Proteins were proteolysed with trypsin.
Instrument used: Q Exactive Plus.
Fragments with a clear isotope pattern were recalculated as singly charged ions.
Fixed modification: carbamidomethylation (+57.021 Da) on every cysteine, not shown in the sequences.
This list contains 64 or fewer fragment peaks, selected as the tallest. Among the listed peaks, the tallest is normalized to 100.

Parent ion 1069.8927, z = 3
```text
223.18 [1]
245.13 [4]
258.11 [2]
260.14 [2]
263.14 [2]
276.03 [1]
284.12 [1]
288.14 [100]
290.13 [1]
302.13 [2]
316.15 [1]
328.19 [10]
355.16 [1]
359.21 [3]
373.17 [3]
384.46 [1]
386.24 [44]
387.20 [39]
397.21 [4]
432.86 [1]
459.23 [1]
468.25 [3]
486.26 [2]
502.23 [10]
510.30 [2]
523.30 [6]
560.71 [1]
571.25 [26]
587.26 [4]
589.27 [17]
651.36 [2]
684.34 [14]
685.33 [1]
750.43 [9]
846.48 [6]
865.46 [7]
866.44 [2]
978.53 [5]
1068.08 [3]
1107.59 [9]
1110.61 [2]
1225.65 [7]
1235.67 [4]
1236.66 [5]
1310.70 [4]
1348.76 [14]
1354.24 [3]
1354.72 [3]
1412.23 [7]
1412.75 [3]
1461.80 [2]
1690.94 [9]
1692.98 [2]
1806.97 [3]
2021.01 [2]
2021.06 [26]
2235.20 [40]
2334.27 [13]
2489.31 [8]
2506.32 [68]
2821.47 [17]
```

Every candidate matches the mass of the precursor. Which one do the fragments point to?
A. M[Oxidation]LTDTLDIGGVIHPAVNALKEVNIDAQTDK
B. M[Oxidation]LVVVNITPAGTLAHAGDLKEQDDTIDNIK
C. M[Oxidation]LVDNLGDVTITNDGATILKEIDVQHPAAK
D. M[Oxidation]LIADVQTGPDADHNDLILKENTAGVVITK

Result: C, M[Oxidation]LVDNLGDVTITNDGATILKEIDVQHPAAK. Matched b and y ions: 0 for A, 1 for B, 15 for C and 0 for D.

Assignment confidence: confident, 99%
Marked peaks:
m/z 316.15: int(DVT)
m/z 328.19: int(LVD)
m/z 373.17: int(GDVT)
m/z 386.24: y4
m/z 486.26: int(KEID)
m/z 523.30: y5
m/z 571.25: b5-H2O
m/z 589.27: b5
m/z 651.36: y6
m/z 684.34: b6-H2O
m/z 685.33: b6-NH3
m/z 750.43: y7
m/z 865.46: y8
m/z 978.53: y9
m/z 1107.59: y10
m/z 1235.67: y11
m/z 1348.76: y12
m/z 1690.94: y16
m/z 2021.06: y19
m/z 2235.20: y21
m/z 2334.27: y22
m/z 2489.31: y24-NH3
m/z 2506.32: y24